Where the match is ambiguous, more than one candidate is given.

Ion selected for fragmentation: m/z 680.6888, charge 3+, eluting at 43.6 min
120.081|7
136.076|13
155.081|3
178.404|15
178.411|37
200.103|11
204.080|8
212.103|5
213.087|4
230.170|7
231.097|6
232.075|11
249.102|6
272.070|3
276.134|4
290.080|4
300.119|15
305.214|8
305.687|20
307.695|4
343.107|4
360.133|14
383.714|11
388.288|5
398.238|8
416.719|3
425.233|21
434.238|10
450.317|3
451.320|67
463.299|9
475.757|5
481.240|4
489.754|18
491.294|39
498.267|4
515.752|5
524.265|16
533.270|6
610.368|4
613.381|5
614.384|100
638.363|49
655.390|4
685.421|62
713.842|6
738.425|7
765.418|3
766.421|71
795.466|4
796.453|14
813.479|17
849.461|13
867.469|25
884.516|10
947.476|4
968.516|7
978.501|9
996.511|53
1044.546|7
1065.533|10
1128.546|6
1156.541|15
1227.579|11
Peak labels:
- 120.081: imm. F
- 136.076: imm. Y
- 200.103: AQ internal
- 204.080: C[Carbamidomethyl]A-CO internal
- 213.087: TE-H2O internal
- 231.097: TE internal
- 232.075: C[Carbamidomethyl]A internal
- 272.070: EC[Carbamidomethyl]-H2O internal
- 276.134: FQ internal
- 290.080: EC[Carbamidomethyl] internal
- 305.214: tag ion
- 307.695: y2++
- 360.133: C[Carbamidomethyl]AQ internal
- 451.320: y1+
- 463.299: a1+
- 491.294: b1+
- 610.368: a2+
- 614.384: y2+
- 638.363: b2+
- 685.421: y3+
- 738.425: a3+
- 766.421: b3+
- 795.466: y4-H2O+
- 796.453: y4-NH3+
- 813.479: y4+
- 849.461: b4-H2O+
- 867.469: b4+
- 884.516: y5+
- 968.516: a5+
- 978.501: b5-H2O+
- 996.511: b5+
- 1044.546: y6+
- 1128.546: a6+
- 1156.541: b6+
- 1227.579: b7+
Interpretation: [TMTpro]-WFQTEC[Carbamidomethyl]AQAYK[TMTpro]
Assignment confidence: 99%
Other contenders: nothing close
Molecular formula: C81[13C]14H140N18[15N]4O25S | Calculated monoisotopic mass: 2039.0432 Da | Cleavages seen: 10 of 10 | Organism: Homo sapiens | Measured neutral mass: 2039.045 Da | Order not fixed by the main ion series: none

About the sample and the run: The sample derives from Homo sapiens. The sample: strain: HCT116; material: cell lysate; extract: soluble fraction after 48-58 °C heat gradient; multiplexed treatments: water control, O-acetyl-ADP-ribose, ADP-ribose, nicotinamide, NAD, AMP (1 mM each). Proteins were digested with trypsin. Instrument: Orbitrap Fusion Lumos; fragmentation: HCD.